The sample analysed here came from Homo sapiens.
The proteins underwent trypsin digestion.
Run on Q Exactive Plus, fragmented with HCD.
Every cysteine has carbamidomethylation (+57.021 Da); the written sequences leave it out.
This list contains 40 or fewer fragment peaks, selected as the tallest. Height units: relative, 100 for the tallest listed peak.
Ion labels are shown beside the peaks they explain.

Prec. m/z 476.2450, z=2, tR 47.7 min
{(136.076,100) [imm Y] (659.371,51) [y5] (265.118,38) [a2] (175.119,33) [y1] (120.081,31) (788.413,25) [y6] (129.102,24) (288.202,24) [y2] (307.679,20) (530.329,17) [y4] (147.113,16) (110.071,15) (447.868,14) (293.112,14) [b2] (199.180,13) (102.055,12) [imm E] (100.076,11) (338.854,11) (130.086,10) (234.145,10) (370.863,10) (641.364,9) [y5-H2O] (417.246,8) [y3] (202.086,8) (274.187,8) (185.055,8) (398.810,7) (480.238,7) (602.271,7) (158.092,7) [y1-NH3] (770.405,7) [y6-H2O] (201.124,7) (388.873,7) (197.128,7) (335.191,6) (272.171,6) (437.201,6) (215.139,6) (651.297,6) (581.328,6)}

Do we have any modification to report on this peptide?
Modifications to report: none.

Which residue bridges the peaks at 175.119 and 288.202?
Measured gap 113.083 versus residue mass 113.084: a match to leucine or isoleucine (L/I).

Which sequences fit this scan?
YEEIELR - 0.99

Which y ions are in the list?
y1, y2, y3, y4, y5 and y6.